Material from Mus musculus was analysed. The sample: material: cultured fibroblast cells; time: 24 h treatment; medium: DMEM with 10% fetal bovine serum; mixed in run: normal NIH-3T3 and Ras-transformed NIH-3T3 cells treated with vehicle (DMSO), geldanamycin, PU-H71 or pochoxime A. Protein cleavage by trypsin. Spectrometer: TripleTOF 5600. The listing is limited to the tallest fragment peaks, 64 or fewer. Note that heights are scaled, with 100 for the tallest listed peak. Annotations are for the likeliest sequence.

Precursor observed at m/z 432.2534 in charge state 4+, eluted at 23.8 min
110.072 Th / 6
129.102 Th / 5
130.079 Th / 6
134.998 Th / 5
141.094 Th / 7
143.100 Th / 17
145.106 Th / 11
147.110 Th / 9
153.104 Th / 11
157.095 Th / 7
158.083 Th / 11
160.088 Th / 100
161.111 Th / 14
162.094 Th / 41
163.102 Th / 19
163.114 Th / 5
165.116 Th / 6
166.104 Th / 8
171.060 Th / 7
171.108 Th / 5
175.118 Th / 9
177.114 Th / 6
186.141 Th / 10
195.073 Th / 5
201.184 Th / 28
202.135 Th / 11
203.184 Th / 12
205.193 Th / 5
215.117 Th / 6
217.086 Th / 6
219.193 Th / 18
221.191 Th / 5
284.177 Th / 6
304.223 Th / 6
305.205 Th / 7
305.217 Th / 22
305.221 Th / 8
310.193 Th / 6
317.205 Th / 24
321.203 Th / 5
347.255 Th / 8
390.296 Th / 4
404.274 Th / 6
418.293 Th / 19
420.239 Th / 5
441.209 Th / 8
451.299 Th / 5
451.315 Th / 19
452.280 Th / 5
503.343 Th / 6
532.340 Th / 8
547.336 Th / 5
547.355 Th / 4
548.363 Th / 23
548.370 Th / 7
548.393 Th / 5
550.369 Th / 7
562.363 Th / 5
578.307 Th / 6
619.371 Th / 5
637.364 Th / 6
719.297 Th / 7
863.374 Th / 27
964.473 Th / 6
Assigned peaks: y1 +K[iTRAQ8plex] 451.32 | y2 +P 548.37 | b1 +[iTRAQ8plex]-L 418.29 | b2 +N 532.34 | b3 +S 619.37 | b6 +ETD 964.47 | a1 390.30
Proposed sequence: [iTRAQ8plex]-LNSETDITPK[iTRAQ8plex] (90%)
Precursor mass error: +4.3 ppm
Matched intensity: 10%
Taxon: Mus musculus
Neutral mass: 1724.984 Da
Residues whose order the peaks leave open: E4-D6, I7-T8